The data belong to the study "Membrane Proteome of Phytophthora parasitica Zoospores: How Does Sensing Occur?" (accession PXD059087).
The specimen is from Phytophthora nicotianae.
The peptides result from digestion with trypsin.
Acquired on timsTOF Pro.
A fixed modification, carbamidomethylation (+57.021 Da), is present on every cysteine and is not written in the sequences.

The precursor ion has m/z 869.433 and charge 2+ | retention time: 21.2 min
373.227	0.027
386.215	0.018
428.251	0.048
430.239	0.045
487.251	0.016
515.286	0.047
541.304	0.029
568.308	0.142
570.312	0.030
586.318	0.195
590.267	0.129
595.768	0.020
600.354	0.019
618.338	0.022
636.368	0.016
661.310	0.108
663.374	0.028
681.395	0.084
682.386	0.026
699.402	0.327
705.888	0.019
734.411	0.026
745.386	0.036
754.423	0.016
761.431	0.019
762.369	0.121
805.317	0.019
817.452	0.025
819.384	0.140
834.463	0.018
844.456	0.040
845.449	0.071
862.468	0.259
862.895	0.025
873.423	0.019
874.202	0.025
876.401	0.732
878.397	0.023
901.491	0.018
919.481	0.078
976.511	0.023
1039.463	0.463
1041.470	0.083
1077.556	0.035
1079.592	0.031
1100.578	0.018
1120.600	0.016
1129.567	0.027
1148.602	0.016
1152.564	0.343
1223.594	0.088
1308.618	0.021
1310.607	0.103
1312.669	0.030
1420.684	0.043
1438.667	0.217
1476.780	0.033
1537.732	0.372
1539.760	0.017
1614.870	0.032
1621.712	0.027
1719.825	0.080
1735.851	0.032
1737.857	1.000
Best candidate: TVVQSALYGGTACGPTR (very strong, 99%)
Calculated mass: 1736.8516 Da
Intensity explained: 86%
Cleavages seen: 12 of 16
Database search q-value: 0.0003
Precursor neutral mass: 1736.851 Da
Residues the ladder does not order: T1-V2, G14-R17
Fragment ions: 428.25 [b4]; 430.24 [y4]; 515.29 [b5]; 568.31 [b6-H2O]; 586.32 [b6]; 590.27 [y5]; 661.31 [y6]; 681.40 [b7-H2O]; 682.39 [b7-NH3]; 699.40 [b7]; 762.37 [y7]; 819.38 [y8]; 844.46 [b8-H2O]; 845.45 [b8-NH3]; 862.47 [b8]; 876.40 [y9]; 901.49 [b9-H2O]; 919.48 [b9]; 976.51 [b10]; 1039.46 [y10]; 1077.56 [b11]; 1120.60 [a12]; 1148.60 [b12]; 1152.56 [y11]; 1223.59 [y12]; 1308.62 [b13]; 1310.61 [y13]; 1420.68 [y14-H2O]; 1438.67 [y14]; 1537.73 [y15]; 1737.86 [prec]